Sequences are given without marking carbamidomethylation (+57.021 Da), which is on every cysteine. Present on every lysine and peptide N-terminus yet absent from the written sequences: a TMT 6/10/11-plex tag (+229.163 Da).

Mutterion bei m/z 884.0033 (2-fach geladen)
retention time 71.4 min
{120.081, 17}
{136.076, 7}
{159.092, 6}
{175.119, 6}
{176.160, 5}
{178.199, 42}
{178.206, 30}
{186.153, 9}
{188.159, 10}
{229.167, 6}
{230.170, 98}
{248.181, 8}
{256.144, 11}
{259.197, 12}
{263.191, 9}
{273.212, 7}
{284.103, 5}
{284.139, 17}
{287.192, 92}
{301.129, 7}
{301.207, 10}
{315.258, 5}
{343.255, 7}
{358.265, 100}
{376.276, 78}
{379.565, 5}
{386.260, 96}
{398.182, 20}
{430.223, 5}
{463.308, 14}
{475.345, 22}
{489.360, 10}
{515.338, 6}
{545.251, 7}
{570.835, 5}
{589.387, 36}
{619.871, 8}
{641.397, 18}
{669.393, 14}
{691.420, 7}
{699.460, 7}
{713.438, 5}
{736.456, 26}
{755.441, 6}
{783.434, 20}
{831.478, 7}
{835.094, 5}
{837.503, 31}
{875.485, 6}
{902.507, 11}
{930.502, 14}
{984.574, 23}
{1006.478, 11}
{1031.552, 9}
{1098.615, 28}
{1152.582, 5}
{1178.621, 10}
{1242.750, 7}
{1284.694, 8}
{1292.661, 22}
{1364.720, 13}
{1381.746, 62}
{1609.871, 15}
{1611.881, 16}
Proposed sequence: GVPWNFTFNVK
Match confidence: 99%
Modifications: only the fixed ones
Elemental formula: C80[13C]8H129N17[15N]2O19
Cleavages seen: 10 of 10
Taxon: Mus musculus
Interpreted peaks: 358.265 = a2; 230.170 = cleaved tag; 386.260 = b2; 287.192 = b1; 376.276 = y1; 1381.746 = y9; 589.387 = y3; 837.503 = y5; 1098.615 = y7; 736.456 = y4; 984.574 = y6; 1292.661 = b9; 475.345 = y2; 783.434 = b5; 398.182 = int. PWN; 641.397 = a4; 284.139 = int. PW; 120.081 = imm F; 930.502 = b6; 669.393 = b4; 1364.720 = y9-17; 259.197 = a1; 256.144 = int. PW-28; 902.507 = a6; 1178.621 = b8; 1031.552 = b7; 1284.694 = y8; 545.251 = int. PWNF; 301.129 = int. WN; 755.441 = a5; 159.092 = imm W; 875.485 = precursor-17(2+)

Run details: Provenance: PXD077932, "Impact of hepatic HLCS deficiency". Sampled organism(s): Mus musculus. The sample: run type: fraction series; material: liver; genotype: Hlcs floxed; time: 24 h fasted; tmt mix: eGFP-injected control and iCre-injected Hlcs liver knockout; fraction: 24. Protein cleavage by trypsin. The mass spectrometer used was Orbitrap Fusion Lumos, with HCD as the fragmentation method.